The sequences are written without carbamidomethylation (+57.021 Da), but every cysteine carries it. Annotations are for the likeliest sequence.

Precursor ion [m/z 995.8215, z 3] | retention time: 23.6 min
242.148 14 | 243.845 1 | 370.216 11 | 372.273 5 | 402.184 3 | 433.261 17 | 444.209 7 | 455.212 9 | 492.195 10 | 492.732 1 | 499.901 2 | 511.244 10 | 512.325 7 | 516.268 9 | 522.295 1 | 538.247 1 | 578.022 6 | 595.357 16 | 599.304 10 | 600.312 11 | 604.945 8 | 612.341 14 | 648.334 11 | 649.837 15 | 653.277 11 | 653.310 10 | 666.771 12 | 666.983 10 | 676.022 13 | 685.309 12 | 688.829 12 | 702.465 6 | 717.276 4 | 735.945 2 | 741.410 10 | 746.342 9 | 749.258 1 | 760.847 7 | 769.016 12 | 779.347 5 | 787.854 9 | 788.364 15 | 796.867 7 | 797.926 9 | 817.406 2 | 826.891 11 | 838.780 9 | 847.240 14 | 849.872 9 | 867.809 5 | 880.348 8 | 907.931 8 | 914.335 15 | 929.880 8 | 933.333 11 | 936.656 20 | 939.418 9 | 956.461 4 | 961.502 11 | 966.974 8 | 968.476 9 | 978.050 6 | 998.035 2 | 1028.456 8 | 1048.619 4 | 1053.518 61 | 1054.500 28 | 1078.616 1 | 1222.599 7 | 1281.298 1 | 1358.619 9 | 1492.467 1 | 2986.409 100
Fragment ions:
1053.518 y9
961.502 y17(2+)
599.304 y5
1358.619 b13-H2O
880.348 b8
956.461 y8
717.276 b7
Proposed sequence: DSQSANNYALQLADTVQIPLDETEPPR
Conf.: 60%
Other possibilities: nothing close
Observed mass: 2984.443 Da

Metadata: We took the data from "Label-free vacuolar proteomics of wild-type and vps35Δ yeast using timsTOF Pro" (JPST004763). Sample from Saccharomyces cerevisiae. The sample: strain: BY4741; material: isolated vacuoles; genotype: vps35 deletion; time: stationary phase. Proteolysis was carried out with trypsin. MS/MS acquired on timsTOF Pro.